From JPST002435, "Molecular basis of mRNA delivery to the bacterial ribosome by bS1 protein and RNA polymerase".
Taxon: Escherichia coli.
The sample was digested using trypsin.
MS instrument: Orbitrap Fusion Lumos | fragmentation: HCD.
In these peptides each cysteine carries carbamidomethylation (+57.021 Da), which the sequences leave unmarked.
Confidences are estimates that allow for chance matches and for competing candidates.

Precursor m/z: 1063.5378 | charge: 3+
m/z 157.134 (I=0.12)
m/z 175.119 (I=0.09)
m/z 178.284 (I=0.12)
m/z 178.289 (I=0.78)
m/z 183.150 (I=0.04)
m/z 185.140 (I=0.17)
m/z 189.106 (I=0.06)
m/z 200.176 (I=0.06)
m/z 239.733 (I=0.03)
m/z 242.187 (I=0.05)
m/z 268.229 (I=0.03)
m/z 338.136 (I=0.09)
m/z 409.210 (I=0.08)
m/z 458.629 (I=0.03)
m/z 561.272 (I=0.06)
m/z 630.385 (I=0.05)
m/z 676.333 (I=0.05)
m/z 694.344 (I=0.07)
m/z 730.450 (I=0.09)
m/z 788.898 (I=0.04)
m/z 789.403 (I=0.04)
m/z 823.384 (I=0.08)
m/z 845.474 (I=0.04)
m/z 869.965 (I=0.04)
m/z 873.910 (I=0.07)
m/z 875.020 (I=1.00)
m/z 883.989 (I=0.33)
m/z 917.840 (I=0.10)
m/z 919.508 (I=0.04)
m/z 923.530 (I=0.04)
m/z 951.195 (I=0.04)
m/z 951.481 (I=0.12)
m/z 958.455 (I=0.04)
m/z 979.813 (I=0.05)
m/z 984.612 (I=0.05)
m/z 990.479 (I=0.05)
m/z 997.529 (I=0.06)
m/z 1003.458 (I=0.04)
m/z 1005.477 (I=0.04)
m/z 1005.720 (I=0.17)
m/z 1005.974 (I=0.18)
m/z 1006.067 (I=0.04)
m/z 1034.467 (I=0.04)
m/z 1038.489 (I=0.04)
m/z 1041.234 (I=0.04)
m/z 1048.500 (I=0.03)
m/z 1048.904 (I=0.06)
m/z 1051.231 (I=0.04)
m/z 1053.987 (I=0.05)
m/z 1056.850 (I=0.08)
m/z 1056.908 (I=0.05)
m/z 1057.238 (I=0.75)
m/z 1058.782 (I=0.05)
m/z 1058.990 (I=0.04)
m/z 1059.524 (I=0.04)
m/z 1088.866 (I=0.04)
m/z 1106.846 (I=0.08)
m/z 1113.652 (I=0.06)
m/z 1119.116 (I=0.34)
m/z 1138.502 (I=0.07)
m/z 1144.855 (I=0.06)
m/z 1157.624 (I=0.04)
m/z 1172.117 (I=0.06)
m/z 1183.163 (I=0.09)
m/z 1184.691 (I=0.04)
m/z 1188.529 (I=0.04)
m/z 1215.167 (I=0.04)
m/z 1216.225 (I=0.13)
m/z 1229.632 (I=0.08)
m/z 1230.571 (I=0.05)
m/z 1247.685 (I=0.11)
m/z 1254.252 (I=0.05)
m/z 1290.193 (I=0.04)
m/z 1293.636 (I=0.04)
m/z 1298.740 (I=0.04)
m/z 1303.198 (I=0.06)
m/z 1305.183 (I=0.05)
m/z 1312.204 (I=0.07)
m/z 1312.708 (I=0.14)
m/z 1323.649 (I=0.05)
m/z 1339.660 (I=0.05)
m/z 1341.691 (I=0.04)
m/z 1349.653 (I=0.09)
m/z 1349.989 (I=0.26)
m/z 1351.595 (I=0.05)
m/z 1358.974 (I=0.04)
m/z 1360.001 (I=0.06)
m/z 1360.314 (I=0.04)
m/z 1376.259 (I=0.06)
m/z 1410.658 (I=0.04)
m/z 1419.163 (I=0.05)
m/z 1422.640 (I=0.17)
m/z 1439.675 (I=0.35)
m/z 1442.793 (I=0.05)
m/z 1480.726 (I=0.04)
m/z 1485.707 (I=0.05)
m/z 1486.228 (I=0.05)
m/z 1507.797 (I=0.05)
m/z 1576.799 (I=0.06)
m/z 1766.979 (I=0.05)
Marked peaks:
- 883.989: y18++
- 1422.640: b15+
- 873.910: b18++
- 1138.502: b24++
- 1113.652: y11+
- 1230.571: b26++
- 1486.228: y31-H2O++
- 630.385: y6+
- 984.612: y10+
- 1766.979: y18+
- 1351.595: b14+
- 1442.793: y15+
- 1184.691: y12+
- 919.508: y19++
- 1298.740: y13+
- 1038.489: b22++
- 1188.529: b13+
Rank 1: AKGMNTAVGDEGGYAPNLGSNAEALAVIAEAVK (0.90)
PTMs: none
Mass error: +3.0 ppm
Intensity explained: 13%
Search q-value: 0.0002
Source protein: Enolase (eno, P0A6Q1)
Location: 199-231
Observed mass: 3187.592 Da
Order not shown by the fragments: A1-G13, P16-L18, G19-S20, L25-A26, I28-K33